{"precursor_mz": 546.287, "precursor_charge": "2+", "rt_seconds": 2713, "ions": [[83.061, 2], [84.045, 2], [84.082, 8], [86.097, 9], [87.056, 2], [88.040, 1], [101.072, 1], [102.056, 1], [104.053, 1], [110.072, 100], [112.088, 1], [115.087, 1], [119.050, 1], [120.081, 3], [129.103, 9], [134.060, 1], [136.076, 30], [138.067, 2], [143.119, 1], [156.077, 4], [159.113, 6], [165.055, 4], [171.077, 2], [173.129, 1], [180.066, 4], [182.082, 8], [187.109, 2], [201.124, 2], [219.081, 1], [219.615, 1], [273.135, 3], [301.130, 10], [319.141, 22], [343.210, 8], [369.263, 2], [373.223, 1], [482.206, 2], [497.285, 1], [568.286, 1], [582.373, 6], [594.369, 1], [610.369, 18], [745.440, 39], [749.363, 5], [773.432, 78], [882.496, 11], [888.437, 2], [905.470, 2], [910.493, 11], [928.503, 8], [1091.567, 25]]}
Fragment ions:
- 182.08: y(1)
- 319.14: y(2)
- 482.21: y(3)
- 749.36: y(6)
- 905.47: y(7)
- 187.11: b(2)
- 343.21: b(3)
- 497.29: b(5)
- 610.37: b(6)
- 773.43: b(7)
- 910.49: b(8)
- 301.13: y(2)-H2O
- 888.44: y(7)-NH3
- 159.11: a(2)
- 582.37: a(6)
- 745.44: a(7)
- 882.50: a(8)
- 1091.57: parent
- 568.29: internal PGLYH
- 86.10: immonium L/I
- 110.07: immonium H
- 112.09: immonium R-NH3
- 136.08: immonium Y
Candidate sequences:
1) SVRPGLYHY (prob. 0.99)
PTMs: none
Calculated mass: 1090.5560 Da
Intensity explained: 85%
Cleavages seen: 6 of 8
Species: Homo sapiens
Measured neutral mass: 1090.559 Da

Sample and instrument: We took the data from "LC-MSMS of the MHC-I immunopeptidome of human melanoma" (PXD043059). The sample under study is from Homo sapiens. Recorded for this sample: extract: MHC class I immunoprecipitated peptides. Digestion: none; peptides measured without protease treatment. MS used: orbitrap.